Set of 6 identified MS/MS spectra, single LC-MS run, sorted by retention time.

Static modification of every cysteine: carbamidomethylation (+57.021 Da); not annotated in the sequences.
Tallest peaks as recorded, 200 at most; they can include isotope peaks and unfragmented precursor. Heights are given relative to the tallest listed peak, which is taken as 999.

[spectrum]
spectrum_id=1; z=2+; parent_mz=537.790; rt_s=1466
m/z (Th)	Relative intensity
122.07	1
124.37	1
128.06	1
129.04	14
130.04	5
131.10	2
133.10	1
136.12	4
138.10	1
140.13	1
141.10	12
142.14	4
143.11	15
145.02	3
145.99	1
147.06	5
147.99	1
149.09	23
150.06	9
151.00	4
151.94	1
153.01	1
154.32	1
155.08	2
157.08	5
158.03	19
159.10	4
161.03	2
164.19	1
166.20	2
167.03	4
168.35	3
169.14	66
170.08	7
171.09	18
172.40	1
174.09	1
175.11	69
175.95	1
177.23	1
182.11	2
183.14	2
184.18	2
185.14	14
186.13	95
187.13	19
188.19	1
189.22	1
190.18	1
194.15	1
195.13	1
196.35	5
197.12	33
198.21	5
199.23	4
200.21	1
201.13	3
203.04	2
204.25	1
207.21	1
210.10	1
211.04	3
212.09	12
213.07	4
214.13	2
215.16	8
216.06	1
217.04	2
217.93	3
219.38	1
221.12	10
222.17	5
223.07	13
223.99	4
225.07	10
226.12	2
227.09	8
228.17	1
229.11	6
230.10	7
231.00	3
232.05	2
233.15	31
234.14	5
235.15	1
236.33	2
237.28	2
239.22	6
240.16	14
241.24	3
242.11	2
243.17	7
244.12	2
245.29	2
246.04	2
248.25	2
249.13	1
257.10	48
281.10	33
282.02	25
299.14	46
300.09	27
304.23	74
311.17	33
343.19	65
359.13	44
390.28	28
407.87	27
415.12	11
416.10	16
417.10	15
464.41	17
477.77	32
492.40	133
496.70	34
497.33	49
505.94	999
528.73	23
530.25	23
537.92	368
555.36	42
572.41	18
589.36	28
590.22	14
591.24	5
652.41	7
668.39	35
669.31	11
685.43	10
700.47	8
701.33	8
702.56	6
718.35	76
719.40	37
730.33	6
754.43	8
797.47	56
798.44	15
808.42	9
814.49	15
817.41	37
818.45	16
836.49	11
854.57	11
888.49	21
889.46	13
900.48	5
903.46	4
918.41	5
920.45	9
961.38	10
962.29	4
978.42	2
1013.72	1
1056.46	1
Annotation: y1 = 175.11; y6^2 = 343.19; y7-NH3 = 797.47; y4-H2O = 497.33; y3 = 359.13; y5-NH3 = 555.36; y6-NH3 = 668.39; a2 = 233.15; b3 = 390.28; y7-NH3 13C = 798.44; y6-NH3 13C = 669.31
Proposed sequence: M[+15.9949]IEIGRPSR (prob. 90%)
Observed mass: 1073.565 Da

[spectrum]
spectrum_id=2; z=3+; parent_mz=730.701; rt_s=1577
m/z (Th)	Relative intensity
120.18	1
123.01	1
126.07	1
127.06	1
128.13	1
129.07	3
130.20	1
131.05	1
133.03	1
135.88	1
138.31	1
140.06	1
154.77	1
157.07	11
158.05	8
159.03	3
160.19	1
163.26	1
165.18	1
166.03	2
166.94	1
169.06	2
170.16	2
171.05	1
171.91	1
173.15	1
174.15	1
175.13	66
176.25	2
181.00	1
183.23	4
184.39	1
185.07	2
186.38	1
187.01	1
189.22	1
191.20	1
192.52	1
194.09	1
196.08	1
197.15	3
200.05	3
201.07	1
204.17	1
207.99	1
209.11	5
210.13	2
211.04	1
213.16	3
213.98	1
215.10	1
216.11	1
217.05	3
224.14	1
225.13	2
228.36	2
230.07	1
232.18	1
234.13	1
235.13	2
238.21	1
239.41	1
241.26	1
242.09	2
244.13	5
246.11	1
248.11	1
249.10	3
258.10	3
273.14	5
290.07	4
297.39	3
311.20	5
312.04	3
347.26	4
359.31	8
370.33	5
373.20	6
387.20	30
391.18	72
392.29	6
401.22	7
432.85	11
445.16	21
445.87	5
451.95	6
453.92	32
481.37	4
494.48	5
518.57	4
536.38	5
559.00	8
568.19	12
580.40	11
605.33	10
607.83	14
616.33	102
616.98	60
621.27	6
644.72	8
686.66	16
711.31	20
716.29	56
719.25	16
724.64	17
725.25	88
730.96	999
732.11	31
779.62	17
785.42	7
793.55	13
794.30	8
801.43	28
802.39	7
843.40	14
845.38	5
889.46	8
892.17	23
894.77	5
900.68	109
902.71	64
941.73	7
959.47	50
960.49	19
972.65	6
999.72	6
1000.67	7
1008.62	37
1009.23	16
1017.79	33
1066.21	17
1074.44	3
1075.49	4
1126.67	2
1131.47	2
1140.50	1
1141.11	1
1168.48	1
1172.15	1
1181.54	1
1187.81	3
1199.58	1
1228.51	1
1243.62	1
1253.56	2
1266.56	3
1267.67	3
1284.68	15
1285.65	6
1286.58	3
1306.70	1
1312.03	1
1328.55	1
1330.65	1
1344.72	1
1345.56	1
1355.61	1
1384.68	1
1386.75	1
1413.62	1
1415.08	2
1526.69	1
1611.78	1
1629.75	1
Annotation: b16^2 = 900.68; b10^2 = 616.33; y3 = 391.18; y1 = 175.13; y16^2 = 902.71; y9 = 959.47; b18^2 = 1008.62; y18^2 = 1017.79; b7^2 = 453.92; b3 = 387.20; y7 = 801.43; y9 13C = 960.49; precursor-H2O^3 = 724.64; y12 = 1284.68; b15^2 = 843.40; b14^2 = 793.55; y1-H2O = 157.07; y5 = 605.33; a3 = 359.31; b7-NH3 = 889.46; b9^2 = 559.00; y7^2 = 401.22; y14^2 = 785.42; y7 13C = 802.39; y3 13C = 392.29; b5 = 621.27; y12 13C = 1285.65; y3-H2O = 373.20; b5^2 = 311.20; y2-NH3 = 273.14; y2 = 290.07; b2 = 258.10; y10 = 1074.44; a1 = 129.07
Proposed sequence: RTEPHERPLDGTPVVDTDR (prob. 99%)
Observed mass: 2189.081 Da

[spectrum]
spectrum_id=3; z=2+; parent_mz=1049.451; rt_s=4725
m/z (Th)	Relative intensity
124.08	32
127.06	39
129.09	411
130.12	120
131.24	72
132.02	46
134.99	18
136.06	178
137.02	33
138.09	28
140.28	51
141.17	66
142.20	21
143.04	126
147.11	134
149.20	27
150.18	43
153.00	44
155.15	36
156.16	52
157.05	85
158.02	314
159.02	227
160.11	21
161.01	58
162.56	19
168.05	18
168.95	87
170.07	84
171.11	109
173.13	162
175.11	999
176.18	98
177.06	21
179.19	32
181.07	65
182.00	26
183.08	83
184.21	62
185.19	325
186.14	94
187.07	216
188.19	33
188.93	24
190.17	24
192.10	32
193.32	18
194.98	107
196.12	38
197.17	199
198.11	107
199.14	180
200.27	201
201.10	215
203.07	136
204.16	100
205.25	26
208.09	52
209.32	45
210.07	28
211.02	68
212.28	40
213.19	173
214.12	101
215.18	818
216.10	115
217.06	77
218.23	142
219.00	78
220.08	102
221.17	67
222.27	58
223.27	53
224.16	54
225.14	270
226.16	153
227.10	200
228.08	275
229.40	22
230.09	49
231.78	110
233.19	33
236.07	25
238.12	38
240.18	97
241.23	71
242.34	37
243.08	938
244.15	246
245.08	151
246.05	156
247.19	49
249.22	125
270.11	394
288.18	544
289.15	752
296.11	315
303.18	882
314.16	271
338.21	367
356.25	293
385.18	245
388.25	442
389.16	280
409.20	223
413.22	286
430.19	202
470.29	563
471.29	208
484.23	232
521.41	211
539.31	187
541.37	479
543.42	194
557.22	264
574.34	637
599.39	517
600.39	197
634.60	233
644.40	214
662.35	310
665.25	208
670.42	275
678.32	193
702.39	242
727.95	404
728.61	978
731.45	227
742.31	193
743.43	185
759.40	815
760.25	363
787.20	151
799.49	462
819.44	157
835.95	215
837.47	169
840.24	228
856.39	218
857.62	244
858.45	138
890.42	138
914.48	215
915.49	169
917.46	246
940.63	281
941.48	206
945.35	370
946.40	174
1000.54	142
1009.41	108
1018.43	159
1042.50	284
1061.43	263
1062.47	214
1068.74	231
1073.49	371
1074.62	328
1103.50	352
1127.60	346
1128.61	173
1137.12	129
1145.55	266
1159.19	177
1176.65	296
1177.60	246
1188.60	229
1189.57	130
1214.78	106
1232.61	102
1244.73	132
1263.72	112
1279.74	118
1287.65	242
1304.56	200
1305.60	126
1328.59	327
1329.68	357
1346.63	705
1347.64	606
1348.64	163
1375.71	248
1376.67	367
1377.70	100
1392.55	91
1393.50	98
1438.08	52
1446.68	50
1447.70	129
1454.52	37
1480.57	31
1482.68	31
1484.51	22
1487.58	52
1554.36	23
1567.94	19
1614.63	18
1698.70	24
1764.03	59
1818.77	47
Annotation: y1 = 175.11; b2 = 243.08; a2 = 215.18; y6 = 759.40; y2 = 289.15; y4 = 574.34; y3 = 388.25; y9 = 1073.49; y7 = 945.35; y12 = 1376.67; y6 13C = 760.25; b3-H2O = 296.11; b3 = 314.16; b2-H2O = 225.14; b5-H2O = 557.22; y5 = 702.39; y10 = 1188.60; y6-NH3 = 742.31; y7 13C = 946.40; y14^2 = 819.44; y10 13C = 1189.57; y12 13C = 1377.70
Proposed sequence: EIAM[+15.9949]NM[+15.9949]GMDGAWGQWVNR (prob. 85%) / EIAMNM[+15.9949]GM[+15.9949]DGAWGQWVNR (prob. 5%) / EIAM[+15.9949]NMGM[+15.9949]DGAWGQWVNR (prob. 5%)
Localization is not certain.
Observed mass: 2096.887 Da

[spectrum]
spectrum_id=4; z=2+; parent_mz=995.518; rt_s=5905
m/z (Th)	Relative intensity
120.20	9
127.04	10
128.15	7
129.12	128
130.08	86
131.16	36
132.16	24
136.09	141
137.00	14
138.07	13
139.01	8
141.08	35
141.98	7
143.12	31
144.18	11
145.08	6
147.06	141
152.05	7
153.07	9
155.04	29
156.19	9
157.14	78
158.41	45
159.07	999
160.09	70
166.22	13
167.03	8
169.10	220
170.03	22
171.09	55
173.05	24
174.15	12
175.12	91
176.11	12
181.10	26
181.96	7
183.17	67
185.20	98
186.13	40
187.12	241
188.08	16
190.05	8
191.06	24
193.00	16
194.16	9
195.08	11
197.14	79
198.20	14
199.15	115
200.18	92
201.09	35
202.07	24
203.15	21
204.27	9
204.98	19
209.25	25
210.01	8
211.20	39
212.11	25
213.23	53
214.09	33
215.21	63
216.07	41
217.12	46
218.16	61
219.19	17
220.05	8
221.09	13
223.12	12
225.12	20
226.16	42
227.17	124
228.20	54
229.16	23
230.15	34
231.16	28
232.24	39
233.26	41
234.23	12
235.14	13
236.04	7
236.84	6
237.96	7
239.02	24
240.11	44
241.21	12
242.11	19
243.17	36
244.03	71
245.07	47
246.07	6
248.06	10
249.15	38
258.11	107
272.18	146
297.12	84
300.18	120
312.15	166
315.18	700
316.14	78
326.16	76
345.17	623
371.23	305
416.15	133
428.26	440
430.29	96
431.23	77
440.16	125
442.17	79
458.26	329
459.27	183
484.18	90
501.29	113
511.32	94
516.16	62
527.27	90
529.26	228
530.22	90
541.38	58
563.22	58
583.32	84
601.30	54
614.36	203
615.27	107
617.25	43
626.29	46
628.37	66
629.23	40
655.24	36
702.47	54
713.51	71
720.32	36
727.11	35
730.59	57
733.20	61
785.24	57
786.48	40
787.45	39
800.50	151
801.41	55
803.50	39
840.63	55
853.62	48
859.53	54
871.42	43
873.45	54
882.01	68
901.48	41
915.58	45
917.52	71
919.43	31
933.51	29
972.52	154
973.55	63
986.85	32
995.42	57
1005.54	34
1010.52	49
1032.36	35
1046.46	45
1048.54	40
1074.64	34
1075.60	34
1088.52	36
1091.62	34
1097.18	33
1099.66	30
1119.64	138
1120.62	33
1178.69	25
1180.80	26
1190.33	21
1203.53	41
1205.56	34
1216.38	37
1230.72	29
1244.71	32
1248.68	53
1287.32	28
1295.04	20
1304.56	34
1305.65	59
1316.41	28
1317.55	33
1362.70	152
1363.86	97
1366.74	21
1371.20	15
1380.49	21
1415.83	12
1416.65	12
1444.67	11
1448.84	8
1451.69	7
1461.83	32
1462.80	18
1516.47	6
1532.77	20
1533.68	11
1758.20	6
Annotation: y3 = 315.18; b3 = 345.17; y4 = 428.26; b4 = 458.26; b5 = 529.26; y6 = 614.36; y10 = 972.52; y13 = 1362.70; y8 = 800.50; y1 = 147.06; y11 = 1119.64; y1-H2O = 129.12; b4-H2O = 440.16; a5 = 501.29; y6 13C = 615.27; y13 13C = 1363.86; a4 = 430.29; b5-H2O = 511.32; y5 = 527.27; b5 13C = 530.22; y3-H2O = 297.12; y7 = 713.51; b6 = 628.37; y10 13C = 973.55; y2 = 218.16; y8 13C = 801.41; y12 = 1248.68; y9 = 915.58; b8 = 871.42; b2-H2O = 141.08; y11 13C = 1120.62; y14 = 1461.83; y12-H2O = 1230.72; y15 = 1532.77; y14 13C = 1462.80; y15 13C = 1533.68
Proposed sequence: SAWIAVNEFGDSVSVLPAK (prob. 99%)
Observed mass: 1989.021 Da

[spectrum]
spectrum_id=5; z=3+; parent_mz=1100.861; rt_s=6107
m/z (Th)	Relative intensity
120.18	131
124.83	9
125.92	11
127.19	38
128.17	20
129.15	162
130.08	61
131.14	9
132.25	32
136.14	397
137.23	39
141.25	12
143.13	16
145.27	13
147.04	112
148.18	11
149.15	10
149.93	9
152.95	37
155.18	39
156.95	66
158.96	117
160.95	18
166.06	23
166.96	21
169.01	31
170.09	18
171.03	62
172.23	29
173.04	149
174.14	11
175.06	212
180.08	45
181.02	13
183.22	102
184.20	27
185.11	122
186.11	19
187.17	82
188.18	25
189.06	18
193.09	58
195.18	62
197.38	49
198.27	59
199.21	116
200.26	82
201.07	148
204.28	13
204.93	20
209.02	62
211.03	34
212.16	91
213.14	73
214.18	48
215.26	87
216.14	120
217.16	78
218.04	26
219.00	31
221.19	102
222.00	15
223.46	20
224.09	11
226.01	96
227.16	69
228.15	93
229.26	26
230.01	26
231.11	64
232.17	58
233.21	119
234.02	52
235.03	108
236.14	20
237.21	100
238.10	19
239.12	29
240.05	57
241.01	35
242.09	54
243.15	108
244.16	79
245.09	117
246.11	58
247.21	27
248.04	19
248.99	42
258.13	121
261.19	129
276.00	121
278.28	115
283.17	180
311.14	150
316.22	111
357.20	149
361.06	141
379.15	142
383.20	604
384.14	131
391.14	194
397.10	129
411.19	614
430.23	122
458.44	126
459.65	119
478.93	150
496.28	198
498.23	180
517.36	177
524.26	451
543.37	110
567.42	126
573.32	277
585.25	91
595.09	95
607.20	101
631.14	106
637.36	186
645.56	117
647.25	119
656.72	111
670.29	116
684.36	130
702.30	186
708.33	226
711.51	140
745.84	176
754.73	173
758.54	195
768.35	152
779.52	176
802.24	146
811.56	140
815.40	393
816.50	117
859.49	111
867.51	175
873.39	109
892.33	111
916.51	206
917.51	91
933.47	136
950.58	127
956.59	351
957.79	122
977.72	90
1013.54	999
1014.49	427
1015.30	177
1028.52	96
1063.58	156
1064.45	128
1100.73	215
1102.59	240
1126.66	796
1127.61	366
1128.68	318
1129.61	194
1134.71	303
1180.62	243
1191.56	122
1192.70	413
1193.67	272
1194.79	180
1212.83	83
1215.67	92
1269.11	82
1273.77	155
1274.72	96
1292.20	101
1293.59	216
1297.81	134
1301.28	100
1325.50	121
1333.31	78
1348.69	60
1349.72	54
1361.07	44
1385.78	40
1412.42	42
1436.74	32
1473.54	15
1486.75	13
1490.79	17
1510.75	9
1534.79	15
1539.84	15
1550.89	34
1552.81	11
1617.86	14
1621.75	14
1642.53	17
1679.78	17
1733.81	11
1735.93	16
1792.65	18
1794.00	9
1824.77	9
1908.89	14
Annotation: y9 = 1013.54; y10 = 1126.66; y3 = 383.20; Y immonium = 136.14; b7 = 815.40; y10 13C = 1127.61; y8 = 956.59; b5 = 573.32; b11 = 1293.59; b8 = 916.51; y6 = 758.54; b6 = 702.30; y11^2 = 637.36; y4 = 498.23; y1-H2O = 129.15; b9 = 1063.58; y11 = 1273.77; y8^2 = 478.93; b3 = 357.20; b14^2 = 811.56; b12^2 = 711.51; F immonium = 120.18; y3 13C = 384.14; b6-H2O = 684.36; b9 13C = 1064.45; a4 or y7^2 = 430.23; y8 13C = 957.79; a2 = 258.13; b7 13C = 816.50; y1 = 147.04; y7 = 859.49; y11 13C = 1274.72; b8 13C = 917.51; y14 = 1550.89; y12 = 1436.74; b14 = 1621.75
Proposed sequence: ERATDELTFDDQSLEGGYFIGPTLFDHVK (prob. 99%)
Observed mass: 3299.561 Da

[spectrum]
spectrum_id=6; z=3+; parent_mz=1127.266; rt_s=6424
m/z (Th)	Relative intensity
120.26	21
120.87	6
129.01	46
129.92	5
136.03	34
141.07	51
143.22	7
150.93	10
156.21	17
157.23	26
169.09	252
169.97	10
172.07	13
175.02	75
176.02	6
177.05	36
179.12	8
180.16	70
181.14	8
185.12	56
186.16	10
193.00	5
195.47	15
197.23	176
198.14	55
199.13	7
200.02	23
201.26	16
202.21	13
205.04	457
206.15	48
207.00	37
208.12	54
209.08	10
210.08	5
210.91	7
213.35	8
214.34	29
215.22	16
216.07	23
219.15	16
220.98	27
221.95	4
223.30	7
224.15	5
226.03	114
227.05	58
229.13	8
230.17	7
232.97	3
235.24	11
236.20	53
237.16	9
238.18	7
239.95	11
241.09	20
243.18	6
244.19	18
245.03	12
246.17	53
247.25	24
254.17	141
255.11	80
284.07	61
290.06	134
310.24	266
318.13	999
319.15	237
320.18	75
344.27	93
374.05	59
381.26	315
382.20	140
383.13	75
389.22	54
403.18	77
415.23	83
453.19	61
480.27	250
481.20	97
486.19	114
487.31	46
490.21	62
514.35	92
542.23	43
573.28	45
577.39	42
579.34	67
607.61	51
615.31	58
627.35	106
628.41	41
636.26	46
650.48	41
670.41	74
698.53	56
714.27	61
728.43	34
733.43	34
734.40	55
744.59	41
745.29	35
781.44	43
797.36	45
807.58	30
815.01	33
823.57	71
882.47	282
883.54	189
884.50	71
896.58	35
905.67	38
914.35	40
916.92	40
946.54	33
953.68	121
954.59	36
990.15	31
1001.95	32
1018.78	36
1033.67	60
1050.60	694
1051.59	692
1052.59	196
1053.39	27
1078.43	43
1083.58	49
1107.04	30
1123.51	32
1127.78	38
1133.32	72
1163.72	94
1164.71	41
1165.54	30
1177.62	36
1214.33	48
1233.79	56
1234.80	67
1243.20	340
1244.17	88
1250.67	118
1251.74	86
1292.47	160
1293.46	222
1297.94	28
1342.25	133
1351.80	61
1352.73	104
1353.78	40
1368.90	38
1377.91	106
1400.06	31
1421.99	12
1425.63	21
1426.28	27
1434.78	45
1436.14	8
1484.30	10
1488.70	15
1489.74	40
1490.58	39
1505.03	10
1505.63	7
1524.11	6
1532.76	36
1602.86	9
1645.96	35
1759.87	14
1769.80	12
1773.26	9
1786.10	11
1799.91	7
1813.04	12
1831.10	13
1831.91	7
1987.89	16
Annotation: b3 = 318.13; y12 = 1050.60; b2 = 205.04; y10 = 882.47; y10 13C = 883.54; y27^2 = 1292.47; a3 = 290.06; y11 or b10 = 953.68; y14 = 1250.67; a5 = 486.19; b6 = 627.35; y13 = 1163.72; b5 = 514.35; y14 13C = 1251.74; b4 = 415.23; y1 = 175.02; a7 = 670.41; y15 = 1351.80; y7 = 615.31; b7 = 698.53; y2 = 246.17; b8 = 797.36; y13 13C = 1164.71; b6 13C = 628.41; a2 = 177.05; b9 = 896.58; y8 = 728.43; Y immonium = 136.03; b19^2 = 946.54
Proposed sequence: M[+15.9949]GLPVLAVVGYAQSFADGVHTSIPAPGLGALGAAR (prob. 99%)
Observed mass: 3378.776 Da

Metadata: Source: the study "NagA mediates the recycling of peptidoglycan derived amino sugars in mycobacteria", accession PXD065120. Material from Mycolicibacterium smegmatis was analysed. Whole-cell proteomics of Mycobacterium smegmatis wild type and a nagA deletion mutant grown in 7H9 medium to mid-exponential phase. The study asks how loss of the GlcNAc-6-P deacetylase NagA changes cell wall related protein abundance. The sample: material: whole cells; medium: Middlebrook 7H9; time: mid-exponential phase (OD600 0.8); genotype: nagA deletion mutant. Digestion of the proteins employed trypsin. The mass spectrometer used for acquisition was Orbitrap Fusion. Fragment m/z values are accurate only to about 0.5.